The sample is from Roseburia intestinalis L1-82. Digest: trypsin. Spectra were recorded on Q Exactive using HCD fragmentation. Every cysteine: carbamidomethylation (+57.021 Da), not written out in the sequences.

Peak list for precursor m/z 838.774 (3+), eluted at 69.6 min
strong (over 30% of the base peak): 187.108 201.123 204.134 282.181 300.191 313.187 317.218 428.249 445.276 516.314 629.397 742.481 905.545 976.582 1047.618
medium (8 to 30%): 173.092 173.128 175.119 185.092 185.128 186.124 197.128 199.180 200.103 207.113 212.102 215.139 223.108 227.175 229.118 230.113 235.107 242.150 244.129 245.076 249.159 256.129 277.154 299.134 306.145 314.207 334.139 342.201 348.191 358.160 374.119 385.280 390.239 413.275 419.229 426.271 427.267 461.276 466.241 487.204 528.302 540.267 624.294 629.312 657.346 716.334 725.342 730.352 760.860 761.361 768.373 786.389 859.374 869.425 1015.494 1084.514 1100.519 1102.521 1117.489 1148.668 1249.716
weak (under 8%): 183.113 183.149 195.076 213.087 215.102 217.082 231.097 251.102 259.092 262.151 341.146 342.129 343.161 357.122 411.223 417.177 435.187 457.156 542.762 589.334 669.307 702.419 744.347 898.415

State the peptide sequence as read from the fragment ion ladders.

The uncharged mass of the precursor at m/z 838.774 (3+) is 2513.300 Da.

y ladder, read from the C-terminal end, beginning with water plus a proton (19.018):
y2 204.134: +185.116 = a gap that may be G + K (this step gives no order)
y3 317.218: +113.084 = L/I
y4 445.276: +128.058 = Q
y5 516.314: +71.038 = A
y6 629.397: +113.083 = L/I
y7 742.481: +113.084 = L/I
y8 905.545: +163.064 = Y
y9 976.582: +71.037 = A
y10 1047.618: +71.036 = A
y11 1148.668: +101.050 = T
y12 1249.716: +101.048 = T
Difference between MH+ and the last y ion: 1264.59 = a gap (residues unknown)

The b ions, taken from the N-terminus, build up from a proton (1.007):
b2 187.108: +186.101 = a gap that may be S + V (this step gives no order)
b3 300.191: +113.083 = L/I
b4 413.275: +113.084 = L/I
b5 528.302: +115.027 = D
b6 657.346: +129.044 = E
b7 786.389: +129.043 = E
b9 1015.494: +229.105 = a gap that may be Q + T (this step gives no order)
b10 1102.521: +87.027 = S

b 1102.521 plus y 1249.716 differs from the neutral mass plus two protons by 163.08 = Y

These singly charged ions give only part of the sequence: <gap 186.101>LLDEE<gap 229.105>SYTTAAYLLAQL<gap 185.116>. Mass does not tell L from I, so L stands for either.

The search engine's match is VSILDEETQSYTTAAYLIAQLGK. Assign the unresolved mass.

186.101 Da is VS, whose residues add up to 186.100.
229.105 Da is TQ, whose residues add up to 229.106.
185.116 Da is GK, whose residues add up to 185.116.
Total: 2513.290 Da calculated, 2513.300 Da from the precursor.

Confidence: near certain
Fragment assignments: y2 204.134, y3 317.218, y4 445.276, y5 516.314, y6 629.397, y7 742.481, y8 905.545, y9 976.582, y10 1047.618, y11 1148.668, y12 1249.716, b2 187.108, b3 300.191, b4 413.275, b5 528.302, b6 657.346, b7 786.389, b9 1015.494, b10 1102.521, y2-H2O 186.124, y4-H2O 427.267, y4-NH3 428.249, b3-H2O 282.181, b7-H2O 768.373, b8-H2O 869.425, b10-H2O 1084.514, a4 385.280, internal TA 173.092, internal SI-CO 173.128, internal SI-H2O 183.113, internal IA 185.128, internal IL-CO 199.180, internal AQ 200.103, internal SI 201.123, internal AY-CO 207.113, internal TQ-H2O 212.102, internal ET-H2O 213.087, internal DE-CO 217.082, internal SY-CO 223.108, internal IL 227.175, internal LD 229.118, internal TQ 230.113, internal ET 231.097, internal AY 235.107, internal QL 242.150, internal TAA 244.129, internal DE 245.076, internal YL-CO 249.159, internal SY 251.102, internal EE 259.092, internal YL 277.154, internal AAY 306.145, internal IAQ 313.187, internal SIL 314.207, internal ILD 342.201, internal AYL 348.191, internal LDE 358.160, internal DEE 374.119, internal YLI 390.239, internal AAYL 419.229, internal LIAQ 426.271, internal AYLI 461.276, internal LDEE 487.204